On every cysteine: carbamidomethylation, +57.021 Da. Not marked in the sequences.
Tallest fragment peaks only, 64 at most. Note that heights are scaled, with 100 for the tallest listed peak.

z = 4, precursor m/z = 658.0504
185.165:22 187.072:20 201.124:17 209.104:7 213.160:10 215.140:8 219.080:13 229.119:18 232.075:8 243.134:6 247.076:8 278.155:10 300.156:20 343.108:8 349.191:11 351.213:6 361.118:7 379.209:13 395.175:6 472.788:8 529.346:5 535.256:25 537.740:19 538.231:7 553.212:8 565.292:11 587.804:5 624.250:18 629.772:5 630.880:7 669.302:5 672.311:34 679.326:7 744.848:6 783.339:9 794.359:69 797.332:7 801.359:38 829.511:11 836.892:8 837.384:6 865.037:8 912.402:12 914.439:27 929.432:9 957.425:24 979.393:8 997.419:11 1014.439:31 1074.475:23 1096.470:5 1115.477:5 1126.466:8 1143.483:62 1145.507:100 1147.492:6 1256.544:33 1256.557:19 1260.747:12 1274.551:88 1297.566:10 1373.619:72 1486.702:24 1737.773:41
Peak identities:
y2 +MK: 278.155
y3 +A: 349.191
y5 +GE: 535.256
y6 +H: 672.311
y7 +E: 801.359
y8 +I: 914.439
y9 +C: 1074.475
y9(2+): 537.740
y10 +A: 1145.507
y11 +E: 1274.551
y12 +V: 1373.619
y13 +L: 1486.702
y15(2+) +GE: 836.892
b4: 379.209
b5 +W: 565.292
b6 +N: 679.326
b7 +D: 794.359
b8 +Y: 957.425
b9 +G: 1014.439
b10 +E: 1143.483
b11 +L: 1256.557
y7-H2O: 783.339
y11-H2O: 1256.544
b9-NH3: 997.419
b10-NH3: 1126.466
a4: 351.213
a8: 929.432
int LV-CO: 185.165
int GE: 187.072
int VE-CO: 201.124
int AH: 209.104
int LV: 213.160
int EL-CO: 215.140
int VE: 229.119
int AC: 232.075
int EL: 243.134
int GEL: 300.156
int EAC-H2O: 343.108
int EAC: 361.118
int HWND: 553.212
ID: AVAHWNDYGELVEACIEHGEAMK (99%)
Mods: only the fixed ones | Monoisotopic mass: 2628.1737 Da | Precursor mass error: -0.5 ppm | Share of listed intensity explained: 81% | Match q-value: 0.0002 | Species: Sordaria macrospora | Order taken from the database: A1-H4, G19-E20, M22-K23

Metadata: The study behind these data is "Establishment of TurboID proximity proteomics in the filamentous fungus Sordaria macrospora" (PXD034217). The specimen is from Sordaria macrospora. Sample conditions: material: mycelium; medium: Sordaria Westergaard's medium with 50 nM biotin and 40 mg/L arginine; time: 4 days growth; treatment: biotin boost 10 µM, 30 min; extract: biotin affinity purification (Strep-Tactin). enzyme=trypsin. Source instrument: Q Exactive HF. The software merged each recognised isotope cluster into one peak at charge 1.